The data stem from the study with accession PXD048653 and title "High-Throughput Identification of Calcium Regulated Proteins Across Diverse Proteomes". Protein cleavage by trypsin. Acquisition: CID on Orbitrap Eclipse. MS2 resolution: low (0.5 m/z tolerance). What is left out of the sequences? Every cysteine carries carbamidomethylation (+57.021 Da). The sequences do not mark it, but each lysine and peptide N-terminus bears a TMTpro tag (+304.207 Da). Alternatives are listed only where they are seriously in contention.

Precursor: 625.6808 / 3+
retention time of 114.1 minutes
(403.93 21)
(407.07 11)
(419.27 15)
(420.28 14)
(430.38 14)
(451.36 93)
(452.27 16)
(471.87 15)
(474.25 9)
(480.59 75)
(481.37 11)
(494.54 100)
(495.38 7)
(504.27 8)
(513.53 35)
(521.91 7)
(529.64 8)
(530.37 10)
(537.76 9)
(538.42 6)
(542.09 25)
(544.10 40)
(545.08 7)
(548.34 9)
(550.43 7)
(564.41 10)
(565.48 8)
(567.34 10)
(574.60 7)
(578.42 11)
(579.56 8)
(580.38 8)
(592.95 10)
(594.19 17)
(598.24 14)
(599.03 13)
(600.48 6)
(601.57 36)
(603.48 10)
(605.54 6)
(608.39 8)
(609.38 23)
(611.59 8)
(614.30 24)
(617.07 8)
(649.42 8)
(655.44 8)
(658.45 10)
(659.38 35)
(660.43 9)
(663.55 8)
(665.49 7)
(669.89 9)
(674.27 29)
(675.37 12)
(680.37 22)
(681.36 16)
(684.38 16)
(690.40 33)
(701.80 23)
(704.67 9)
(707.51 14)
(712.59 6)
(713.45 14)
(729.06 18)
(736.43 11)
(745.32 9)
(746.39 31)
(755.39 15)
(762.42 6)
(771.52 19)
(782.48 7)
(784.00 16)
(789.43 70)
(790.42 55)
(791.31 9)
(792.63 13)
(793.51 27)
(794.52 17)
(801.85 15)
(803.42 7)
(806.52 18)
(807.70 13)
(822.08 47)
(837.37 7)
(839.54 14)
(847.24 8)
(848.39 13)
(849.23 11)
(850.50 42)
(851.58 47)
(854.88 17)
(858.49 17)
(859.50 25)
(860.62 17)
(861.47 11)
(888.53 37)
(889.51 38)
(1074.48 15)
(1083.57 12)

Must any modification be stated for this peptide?
No, nothing to report.

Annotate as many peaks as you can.
474.25 (y4), 603.48 (y5), 789.43 (y7), 888.53 (y8), 513.53 (y9²⁺), 542.09 (y10²⁺), 598.24 (y11²⁺), 567.34 (b2), 680.37 (b3), 793.51 (b4), 850.50 (b5), 494.54 (b6²⁺), 544.10 (b7²⁺), 601.57 (b8²⁺), 504.27 (y9-H2O²⁺), 794.52 (b4+i)

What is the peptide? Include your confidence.
DFLLGHVDAESLVR
Probability: 0.99

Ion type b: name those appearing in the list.
b2, b3, b4, b5, b6, b7 and b8.